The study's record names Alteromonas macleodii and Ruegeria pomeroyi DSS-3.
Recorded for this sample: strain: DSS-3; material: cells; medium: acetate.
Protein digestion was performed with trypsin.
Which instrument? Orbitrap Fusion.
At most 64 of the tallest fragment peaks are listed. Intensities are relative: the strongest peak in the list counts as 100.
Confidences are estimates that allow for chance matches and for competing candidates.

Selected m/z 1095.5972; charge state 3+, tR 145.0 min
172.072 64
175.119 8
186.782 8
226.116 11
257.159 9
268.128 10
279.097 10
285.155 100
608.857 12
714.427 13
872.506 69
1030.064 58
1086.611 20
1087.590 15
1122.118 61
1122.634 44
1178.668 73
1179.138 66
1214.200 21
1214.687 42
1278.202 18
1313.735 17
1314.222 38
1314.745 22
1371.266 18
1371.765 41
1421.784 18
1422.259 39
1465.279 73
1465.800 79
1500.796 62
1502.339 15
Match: NGIASTDAQALAIAEDIGFPLVIRPSYVLGGR
Chance of being right: 0.90
Could also be: none in contention
Precursor error: +4.0 ppm
Matched intensity: 65%
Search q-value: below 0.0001
Fragment assignments: 285.16: b3, 1465.28: y28^2, 1178.67: y22^2, 872.51: y16^2, 172.07: b2, 1500.80: y29^2, 1122.12: y21^2, 1030.06: y19^2, 1371.77: y26^2 iso1, 1214.20: y23^2, 1086.61: y20^2, 1278.20: y24^2, 1421.78: y27^2, 1371.27: y26^2, 1313.74: y25^2, 608.86: y11^2, 268.13: b3-NH3, 257.16: a3, 175.12: y1